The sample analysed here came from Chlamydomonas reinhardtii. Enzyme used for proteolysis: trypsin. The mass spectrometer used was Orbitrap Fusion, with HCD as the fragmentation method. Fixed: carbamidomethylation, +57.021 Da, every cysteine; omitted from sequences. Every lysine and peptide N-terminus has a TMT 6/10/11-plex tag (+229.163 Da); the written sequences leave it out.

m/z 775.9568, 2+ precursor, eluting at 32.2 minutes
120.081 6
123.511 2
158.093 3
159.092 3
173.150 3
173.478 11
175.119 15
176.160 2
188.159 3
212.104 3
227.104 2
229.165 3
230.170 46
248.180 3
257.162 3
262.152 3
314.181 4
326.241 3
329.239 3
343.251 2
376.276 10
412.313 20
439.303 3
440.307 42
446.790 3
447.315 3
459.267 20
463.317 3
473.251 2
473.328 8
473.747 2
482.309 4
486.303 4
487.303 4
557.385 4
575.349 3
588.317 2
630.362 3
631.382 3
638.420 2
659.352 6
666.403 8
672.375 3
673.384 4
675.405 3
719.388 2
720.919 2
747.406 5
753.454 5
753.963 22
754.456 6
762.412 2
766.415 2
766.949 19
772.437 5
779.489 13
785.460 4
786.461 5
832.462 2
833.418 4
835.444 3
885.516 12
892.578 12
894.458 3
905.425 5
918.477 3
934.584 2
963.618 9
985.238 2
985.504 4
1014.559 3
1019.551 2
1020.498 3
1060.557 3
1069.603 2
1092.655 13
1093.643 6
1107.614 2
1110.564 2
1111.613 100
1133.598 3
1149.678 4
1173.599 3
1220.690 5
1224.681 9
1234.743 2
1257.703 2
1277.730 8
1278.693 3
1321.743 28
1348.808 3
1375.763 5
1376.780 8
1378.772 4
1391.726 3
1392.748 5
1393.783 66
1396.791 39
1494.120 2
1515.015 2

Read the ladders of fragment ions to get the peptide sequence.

Given a precursor m/z of 775.9568 and a charge of 2+, the neutral mass equals 1549.899 Da.

y series (read from the C-terminus; start 19.018, water plus a proton):
y1 175.119: +156.101 = R
y? 459.267: +284.148 = a mass that would fit Q + R
y? 588.317: +129.050 = E
y? 659.352: +71.035 = A
y? 772.437: +113.085 = L/I
y? 885.516: +113.079 = L/I
y? 1014.559: +129.043 = E
y? 1111.613: +97.054 = P
y? 1224.681: +113.068 = L/I
Taking the last y ion from MH+ leaves 326.23 = P with the terminal +229.16

Take a proton (1.007) as the start and read the b series from the N-terminus:
b2 440.307: +439.300 = a mass that would fit L/I + P, after taking off the terminal +229.16
b4 666.403: +226.096 = a mass that would fit E + P
b5 779.489: +113.086 = L/I
b6 892.578: +113.089 = L/I
b7 963.618: +71.040 = A
b8 1092.655: +129.037 = E
b9 1149.678: +57.023 = G
b? 1277.730: +128.052 = a mass that would fit Q, or A + G
b? 1376.780: +99.050 = V
MH+ less water exceeds the last b ion by 156.12, corresponding to R

Together the steps give PLPELLAEG[gap 128.052]VR, with each open stretch written as its mass. Leu and Ile weigh the same, so both are written L.

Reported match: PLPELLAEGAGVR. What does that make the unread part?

- AG: calculated 128.059, observed 128.052
The peptide's calculated mass is 1549.903 Da.

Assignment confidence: 0.99
Peak identities: y1 = 175.119 | y5 = 459.267 | y6 = 588.317 | y7 = 659.352 | y8 = 772.437 | y9 = 885.516 | y10 = 1014.559 | y11 = 1111.613 | y12 = 1224.681 | b2 = 440.307 | b4 = 666.403 | b5 = 779.489 | b6 = 892.578 | b7 = 963.618 | b8 = 1092.655 | b9 = 1149.678 | b10 = 1220.690 | b11 = 1277.730 | b12 = 1376.780 | y1-NH3 = 158.093 | y2-NH3 = 257.162 | y3-NH3 = 314.181 | a2 = 412.313 | a12 = 1348.808 | precursor-H2O^2+ = 766.949 | int. PE = 227.104 | whole tag = 230.170